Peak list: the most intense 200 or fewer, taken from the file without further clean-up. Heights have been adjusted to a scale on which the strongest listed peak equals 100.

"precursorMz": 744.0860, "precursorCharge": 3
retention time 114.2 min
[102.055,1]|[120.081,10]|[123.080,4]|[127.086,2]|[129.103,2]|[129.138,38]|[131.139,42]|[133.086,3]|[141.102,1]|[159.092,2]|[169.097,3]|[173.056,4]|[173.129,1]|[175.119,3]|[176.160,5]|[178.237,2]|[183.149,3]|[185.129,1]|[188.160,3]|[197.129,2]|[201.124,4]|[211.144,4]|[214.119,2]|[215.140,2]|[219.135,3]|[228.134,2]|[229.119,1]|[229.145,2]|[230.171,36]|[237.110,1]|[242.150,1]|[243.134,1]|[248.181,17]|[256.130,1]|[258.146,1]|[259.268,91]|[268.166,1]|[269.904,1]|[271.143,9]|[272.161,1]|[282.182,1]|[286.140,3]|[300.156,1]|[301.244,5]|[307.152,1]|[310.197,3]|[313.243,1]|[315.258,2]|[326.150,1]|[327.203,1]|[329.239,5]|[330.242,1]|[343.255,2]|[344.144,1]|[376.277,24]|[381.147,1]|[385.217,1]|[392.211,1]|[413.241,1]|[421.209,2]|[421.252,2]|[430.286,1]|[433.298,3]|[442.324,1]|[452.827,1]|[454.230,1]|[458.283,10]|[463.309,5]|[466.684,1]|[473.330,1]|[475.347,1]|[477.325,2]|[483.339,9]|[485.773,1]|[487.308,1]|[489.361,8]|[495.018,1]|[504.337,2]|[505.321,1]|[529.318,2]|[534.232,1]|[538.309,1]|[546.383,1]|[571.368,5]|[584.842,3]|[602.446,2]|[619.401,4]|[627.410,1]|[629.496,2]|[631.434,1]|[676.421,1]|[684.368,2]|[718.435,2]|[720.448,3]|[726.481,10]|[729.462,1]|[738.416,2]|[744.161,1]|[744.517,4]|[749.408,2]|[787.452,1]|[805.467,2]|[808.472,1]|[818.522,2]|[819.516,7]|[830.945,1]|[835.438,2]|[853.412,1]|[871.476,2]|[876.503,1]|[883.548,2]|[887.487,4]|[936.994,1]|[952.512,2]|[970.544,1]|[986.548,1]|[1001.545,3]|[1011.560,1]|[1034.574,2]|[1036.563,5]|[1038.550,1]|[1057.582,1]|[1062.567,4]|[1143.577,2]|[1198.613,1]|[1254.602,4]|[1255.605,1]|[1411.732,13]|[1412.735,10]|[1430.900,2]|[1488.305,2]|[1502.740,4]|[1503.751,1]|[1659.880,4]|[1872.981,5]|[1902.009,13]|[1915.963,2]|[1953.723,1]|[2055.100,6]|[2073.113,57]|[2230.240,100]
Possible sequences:
#1 [TMT6plex]-VEIFSAGEIVDVTGVSK[TMT6plex] + a sodium ion in place of a proton (+21.982 Da) (site open)	90%
Protein: Large ribosomal subunit protein uL3 (rplC, P42920)
Residues: 99-115
Taxon: Bacillus subtilis
What each peak is: E immonium 102.055 | F immonium 120.081 | reporter 129.138 | reporter 131.139 | tag ion 230.171 | int VTG 258.146 | int GEI 300.156 | a(1) 301.244 | b(1) 329.239 | b(1) iso1 330.242 | y(1) 376.277 | a(2) 430.286 | b(2) 458.283 | y(2) 463.309 | b(3) 571.368 | y(9) 2+ 584.842 | y(4) 619.401 | b(4) 718.435 | y(5) 720.448 | precursor-NH3 3+ 738.416 | b(5)-H2O 787.452 | b(5) 805.467 | y(6) 819.516 | b(6) 876.503 | a(8) 1034.574 | b(8) 1062.567 | b(11) 1411.732 | b(11) iso1 1412.735 | y(14) 1659.880 | y(16) 1902.009 | precursor 2230.240

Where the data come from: Sample from Bacillus subtilis PY79. Sample conditions: strain: PY79; material: mature spores; extract: high pH reversed-phase peptide fraction; fraction: 5. The enzyme used for digestion was trypsin. Spectra from Orbitrap Fusion.